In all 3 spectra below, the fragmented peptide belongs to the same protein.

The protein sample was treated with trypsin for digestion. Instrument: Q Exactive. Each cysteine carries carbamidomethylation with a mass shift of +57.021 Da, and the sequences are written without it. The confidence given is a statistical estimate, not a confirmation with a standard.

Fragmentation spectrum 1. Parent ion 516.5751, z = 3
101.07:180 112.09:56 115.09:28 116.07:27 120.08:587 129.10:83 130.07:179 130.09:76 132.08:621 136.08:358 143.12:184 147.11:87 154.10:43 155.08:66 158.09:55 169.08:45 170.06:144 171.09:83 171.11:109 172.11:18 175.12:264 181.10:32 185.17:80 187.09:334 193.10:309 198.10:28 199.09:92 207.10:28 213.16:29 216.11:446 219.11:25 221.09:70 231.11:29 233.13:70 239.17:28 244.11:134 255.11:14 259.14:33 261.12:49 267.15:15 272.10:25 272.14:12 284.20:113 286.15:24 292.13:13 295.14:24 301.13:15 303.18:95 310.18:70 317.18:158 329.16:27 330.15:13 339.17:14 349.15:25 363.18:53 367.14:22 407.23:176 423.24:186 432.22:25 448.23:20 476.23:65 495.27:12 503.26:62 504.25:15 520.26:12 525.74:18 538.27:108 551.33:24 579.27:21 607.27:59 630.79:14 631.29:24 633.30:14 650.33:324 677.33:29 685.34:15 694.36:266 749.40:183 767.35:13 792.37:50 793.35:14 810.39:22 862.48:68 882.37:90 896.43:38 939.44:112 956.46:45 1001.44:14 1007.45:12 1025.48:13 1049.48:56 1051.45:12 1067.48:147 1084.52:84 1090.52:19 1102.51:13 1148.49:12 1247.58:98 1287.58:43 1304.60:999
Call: GWGYQFDRDFTR
Confidence in the match: 99%
Peak assignments: y1 +R (175.12); y3 +FT (423.24); y4 +D (538.27); y5 +R (694.36); y7 +FD (956.46); y8 +Q (1084.52); y9 +Y (1247.58); y10 +G (1304.60); b2 +GW (244.11); b3 +G (301.13); y1-NH3 (158.09); y2-NH3 (259.14); y4-NH3 2+ (261.12); y5-NH3 (677.33); y5-NH3 2+ (339.17); y6-NH3 (792.37); y7-NH3 (939.44); y10-NH3 (1287.58); a2 (216.11); internal GY-CO (193.10); internal GY (221.09); internal DR (272.14); internal YQ (292.13); internal GYQ (349.15); imm(Q) (101.07); imm(R-NH3) (112.09); imm(F) (120.08); imm(Y) (136.08)
Another precursor seems to contribute: GILVFAEQR (2+), giving b2 (171.11); b3 (284.20); y2 (303.18); y3 (432.22); y4 (503.26); y5 (650.33); y6 (749.40); y7 (862.48)

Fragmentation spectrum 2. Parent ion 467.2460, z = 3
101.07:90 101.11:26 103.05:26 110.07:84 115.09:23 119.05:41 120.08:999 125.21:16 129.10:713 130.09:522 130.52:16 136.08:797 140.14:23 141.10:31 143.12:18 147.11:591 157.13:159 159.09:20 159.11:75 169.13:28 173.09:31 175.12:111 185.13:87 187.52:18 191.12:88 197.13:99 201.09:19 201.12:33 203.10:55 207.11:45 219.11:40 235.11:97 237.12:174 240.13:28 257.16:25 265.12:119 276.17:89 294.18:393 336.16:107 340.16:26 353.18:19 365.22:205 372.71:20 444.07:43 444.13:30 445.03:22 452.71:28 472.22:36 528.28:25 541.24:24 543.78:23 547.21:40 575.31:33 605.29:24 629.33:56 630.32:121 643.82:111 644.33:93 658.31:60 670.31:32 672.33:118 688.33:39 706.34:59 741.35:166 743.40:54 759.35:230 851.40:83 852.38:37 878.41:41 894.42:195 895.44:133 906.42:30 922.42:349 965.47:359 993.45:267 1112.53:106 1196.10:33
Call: IAERDSVTYAFK
Confidence in the match: 99%
Peak assignments: y1 +K (147.11); y2 +F (294.18); y3 +A (365.22); y4 +Y (528.28); y5 +T (629.33); y9 2+ (543.78); y11 2+ +AE (643.82); b2 +IA (185.13); b6 (672.33); y1-H2O (129.10); y1-NH3 (130.09); y2-H2O (276.17); a2 (157.13); internal AE-CO (173.09); internal AF-CO (191.12); internal AE (201.09); internal VT (201.12); internal YA-CO (207.11); internal AF (219.11); internal YA (235.11); internal TY-CO (237.12); internal TY (265.12); internal TYA (336.16); internal AERD (472.22); imm(K) (101.11); imm(F) (120.08); imm(Y) (136.08)

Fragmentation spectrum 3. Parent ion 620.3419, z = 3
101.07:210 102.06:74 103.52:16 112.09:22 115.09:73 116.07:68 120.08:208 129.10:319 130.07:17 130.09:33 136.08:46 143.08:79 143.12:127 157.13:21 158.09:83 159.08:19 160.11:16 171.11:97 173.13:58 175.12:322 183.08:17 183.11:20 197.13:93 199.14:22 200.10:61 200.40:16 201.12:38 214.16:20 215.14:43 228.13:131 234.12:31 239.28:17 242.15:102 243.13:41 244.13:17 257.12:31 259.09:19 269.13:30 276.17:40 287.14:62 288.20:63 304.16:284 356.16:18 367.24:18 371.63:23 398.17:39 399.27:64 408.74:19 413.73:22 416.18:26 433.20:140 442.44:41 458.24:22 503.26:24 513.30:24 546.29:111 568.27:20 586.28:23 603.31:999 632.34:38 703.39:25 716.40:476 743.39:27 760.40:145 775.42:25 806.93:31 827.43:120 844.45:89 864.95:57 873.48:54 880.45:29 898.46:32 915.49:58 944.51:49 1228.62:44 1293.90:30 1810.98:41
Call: GALNFKEIAAQLGIEER
Confidence in the match: 99%
Peak assignments: y1 +R (175.12); y2 +E (304.16); y3 +E (433.20); y4 +I (546.29); y5 +G (603.31); y6 +L (716.40); y7 +Q (844.45); y8 +A (915.49); b3 +GAL (242.15); b5 +NF (503.26); b7 +KE (760.40); b8 +I (873.48); b9 +A (944.51); y1-NH3 (158.09); y2-NH3 (287.14); y3-NH3 (416.18); y5-NH3 (586.28); y7-NH3 (827.43); y7-H2O 2+ (413.73); y8-NH3 (898.46); a2 (101.07); a3 (214.16); internal AA-CO (115.09); internal AA (143.08); internal LG-CO (143.12); internal LG (171.11); internal AQ (200.10); internal EI-CO (215.14); internal LN (228.13); internal EI (243.13); internal EE (259.09); internal FK (276.17); imm(E) (102.06); imm(R-NH3) (112.09); imm(F) (120.08)

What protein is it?
phenylalanine--tRNA ligase (pheS, A0A0B7GVG9, Treponema phagedenis).

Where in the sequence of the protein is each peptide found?
GALNFKEIAAQLGIEER (94-110), IAERDSVTYAFK (191-202), GWGYQFDRDFTR (342-353).

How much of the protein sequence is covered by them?
Covered: 41 of 515 residues = 8%.